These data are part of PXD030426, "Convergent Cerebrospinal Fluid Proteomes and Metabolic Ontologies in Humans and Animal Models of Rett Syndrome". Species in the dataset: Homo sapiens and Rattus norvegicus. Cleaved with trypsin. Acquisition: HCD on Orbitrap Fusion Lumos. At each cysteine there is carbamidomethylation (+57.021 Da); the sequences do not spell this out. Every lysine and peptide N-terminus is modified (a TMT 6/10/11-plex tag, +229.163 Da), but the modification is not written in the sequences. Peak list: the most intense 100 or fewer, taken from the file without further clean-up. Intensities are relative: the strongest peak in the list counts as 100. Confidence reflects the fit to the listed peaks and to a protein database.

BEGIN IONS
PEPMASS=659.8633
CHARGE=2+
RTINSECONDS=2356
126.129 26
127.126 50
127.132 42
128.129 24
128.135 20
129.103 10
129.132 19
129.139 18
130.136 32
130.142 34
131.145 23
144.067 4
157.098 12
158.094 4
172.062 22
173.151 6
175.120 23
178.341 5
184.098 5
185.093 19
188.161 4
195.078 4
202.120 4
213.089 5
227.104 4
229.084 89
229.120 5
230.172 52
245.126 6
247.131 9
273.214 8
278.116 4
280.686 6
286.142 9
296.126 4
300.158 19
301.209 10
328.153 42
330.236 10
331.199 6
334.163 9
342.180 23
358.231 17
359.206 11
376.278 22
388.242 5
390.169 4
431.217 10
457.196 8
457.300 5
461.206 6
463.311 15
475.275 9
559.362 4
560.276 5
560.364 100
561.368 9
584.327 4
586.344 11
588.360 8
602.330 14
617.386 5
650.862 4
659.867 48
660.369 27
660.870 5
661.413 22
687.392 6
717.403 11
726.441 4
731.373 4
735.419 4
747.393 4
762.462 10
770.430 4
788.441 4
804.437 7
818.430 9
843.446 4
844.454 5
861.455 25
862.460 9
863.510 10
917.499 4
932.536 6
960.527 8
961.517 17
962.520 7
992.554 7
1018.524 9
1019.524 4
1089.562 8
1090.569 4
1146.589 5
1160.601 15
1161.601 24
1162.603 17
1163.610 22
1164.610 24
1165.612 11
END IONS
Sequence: ASSLESGVPSR
How sure: high, 99%
Mods: only the fixed ones; Precursor error: +2.2 ppm; Backbone bonds with an ion: 9 of 10; Neutral mass: 1317.712 Da; Stretches of unproven order: P9-S10
Explained peaks: 175.120 y1, 359.206 y3, 602.330 y6, 731.373 y7, 844.454 y8, 1018.524 y10, 301.209 b1, 388.242 b2, 475.275 b3, 588.360 b4, 717.403 b5, 804.437 b6, 861.455 b7, 960.527 b8, 158.094 y1-NH3, 245.126 y2-NH3, 342.180 y3-NH3, 843.446 b7-H2O, 273.214 a1, 560.364 a4, 932.536 a8, 650.862 precursor-H2O++, 659.867 precursor++, 230.172 tag ion, 126.129 reporter, 127.126 reporter, 127.132 reporter, 128.129 reporter, 128.135 reporter, 129.132 reporter, 129.139 reporter, 130.136 reporter, 130.142 reporter, 131.145 reporter, 561.368 a4 iso1, 660.369 precursor++ iso1, 660.870 precursor++ iso2, 862.460 b7 iso1, 1019.524 y10 iso1